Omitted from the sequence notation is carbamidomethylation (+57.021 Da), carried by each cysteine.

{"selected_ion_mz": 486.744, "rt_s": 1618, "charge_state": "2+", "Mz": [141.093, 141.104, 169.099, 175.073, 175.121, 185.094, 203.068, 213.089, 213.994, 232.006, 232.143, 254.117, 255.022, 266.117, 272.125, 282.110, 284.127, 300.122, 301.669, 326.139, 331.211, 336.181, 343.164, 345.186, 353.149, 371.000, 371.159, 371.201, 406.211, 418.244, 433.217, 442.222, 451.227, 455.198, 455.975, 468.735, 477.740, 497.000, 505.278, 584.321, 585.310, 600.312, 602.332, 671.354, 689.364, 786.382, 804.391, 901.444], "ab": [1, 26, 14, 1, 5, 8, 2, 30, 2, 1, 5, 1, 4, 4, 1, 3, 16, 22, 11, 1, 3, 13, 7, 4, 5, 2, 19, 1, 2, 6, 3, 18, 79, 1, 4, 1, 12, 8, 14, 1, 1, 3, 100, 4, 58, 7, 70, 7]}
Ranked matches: {"APDSPSSVGR": "99%"}
Modified residues: none
Molecular formula: C39H65N13O16
Explained intensity: 94%
Backbone bonds with an ion: 9 of 9
From protein: Tumor necrosis factor receptor superfamily member 8 (TNFRSF8, P28908)
Observed mass: 971.473 Da
Fragment matches:
  175.121 y1 +R
  232.143 y2 +G
  331.211 y3 +V
  418.244 y4 +S
  505.278 y5 +S
  602.332 y6 +P
  301.669 y6++
  689.364 y7 +S
  345.186 y7++
  804.391 y8 +D
  901.444 y9 +P
  451.227 y9++
  169.099 b2 +AP
  284.127 b3 +D
  371.159 b4 +S
  584.321 y6-H2O
  585.310 y6-NH3
  671.354 y7-H2O
  336.181 y7-H2O++
  786.382 y8-H2O
  442.222 y9-H2O++
  266.117 b3-H2O
  353.149 b4-H2O
  141.104 a2
  343.164 a4
  477.740 prec-H2O++
  175.073 int(SS)
  185.094 int(SP)
  203.068 int(DS)
  213.089 int(PD)
  254.117 int(SPS-H2O)
  272.125 int(SPS)
  282.110 int(PDS-H2O)
  300.122 int(PDS)

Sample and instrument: Sample origin: Homo sapiens. Protein digestion was performed with trypsin. The technique used to fragment the peptides was HCD.